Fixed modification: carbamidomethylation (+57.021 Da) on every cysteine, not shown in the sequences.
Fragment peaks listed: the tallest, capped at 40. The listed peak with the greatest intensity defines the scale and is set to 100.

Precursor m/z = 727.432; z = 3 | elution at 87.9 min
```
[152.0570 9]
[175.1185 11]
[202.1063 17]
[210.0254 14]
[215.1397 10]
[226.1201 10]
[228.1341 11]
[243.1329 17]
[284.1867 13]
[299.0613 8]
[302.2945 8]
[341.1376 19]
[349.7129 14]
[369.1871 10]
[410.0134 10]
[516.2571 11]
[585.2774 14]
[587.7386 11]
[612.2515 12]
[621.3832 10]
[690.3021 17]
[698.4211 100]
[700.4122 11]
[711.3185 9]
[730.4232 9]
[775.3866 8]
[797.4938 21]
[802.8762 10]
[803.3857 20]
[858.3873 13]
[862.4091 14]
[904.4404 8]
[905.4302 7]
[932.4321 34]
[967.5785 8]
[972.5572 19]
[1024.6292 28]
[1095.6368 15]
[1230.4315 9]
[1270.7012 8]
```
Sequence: LNKGFGILELAGGLVPQGGLVK [0.90]
Chemical formula: C101H170N26O27; Monoisotopic mass: 2179.2729 Da; Share of listed intensity explained: 38%; Bonds covered: 9 of 21; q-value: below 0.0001; Protein's organism: Ectocarpus siliculosus; Measured neutral mass: 2179.274 Da; Order taken from the database: L1-N2, K3-I7, L8-E9, P16-K22
Assignments:
m/z 698.4211: y7
m/z 349.7129: y7²⁺
m/z 797.4938: y8
m/z 967.5785: y10
m/z 1024.6292: y11
m/z 1095.6368: y12
m/z 228.1341: b2
m/z 730.4232: b7
m/z 972.5572: b9
m/z 1270.7012: b13

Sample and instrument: The specimen is from Ectocarpus siliculosus. Experimental condition: strain: Ec32; material: histones from isolated nuclei; extract: acid-extracted histones, SDS-PAGE gel band, protease digest. The digesting enzyme was trypsin. Precursors were fragmented using HCD; instrument: Q Exactive HF-X.